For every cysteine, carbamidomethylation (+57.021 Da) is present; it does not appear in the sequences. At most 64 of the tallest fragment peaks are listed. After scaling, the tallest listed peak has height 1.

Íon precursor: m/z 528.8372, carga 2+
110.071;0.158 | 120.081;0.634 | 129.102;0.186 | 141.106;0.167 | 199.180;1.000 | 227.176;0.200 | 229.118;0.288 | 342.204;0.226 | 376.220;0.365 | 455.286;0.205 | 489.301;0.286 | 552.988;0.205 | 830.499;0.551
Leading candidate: LLDLLITQK (99%)
Modified residues: none
Elemental formula: C49H89N11O14
Monoisotopic mass: 1055.6590 Da
Backbone bonds with an ion: 5 of 8
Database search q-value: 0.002
Neutral mass: 1055.660 Da
Order taken from the database: T7-K9
Marked peaks:
110.071;0.158 <?> | 120.081;0.634 <?> | 129.102;0.186 <y1-H2O> | 141.106;0.167 <?> | 199.180;1.000 <a2> | 227.176;0.200 <b2> | 229.118;0.288 <int LD> | 342.204;0.226 <b3> | 376.220;0.365 <y3> | 455.286;0.205 <b4> | 489.301;0.286 <y4> | 552.988;0.205 <?> | 830.499;0.551 <y7>

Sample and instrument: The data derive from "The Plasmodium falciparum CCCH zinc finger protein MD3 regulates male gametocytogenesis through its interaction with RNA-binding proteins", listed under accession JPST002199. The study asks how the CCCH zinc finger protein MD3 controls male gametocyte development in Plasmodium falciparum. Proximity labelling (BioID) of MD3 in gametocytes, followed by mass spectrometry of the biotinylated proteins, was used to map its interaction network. Conditions of this sample: organism: Plasmodium falciparum. Enzyme: trypsin. Precursors were fragmented using HCD.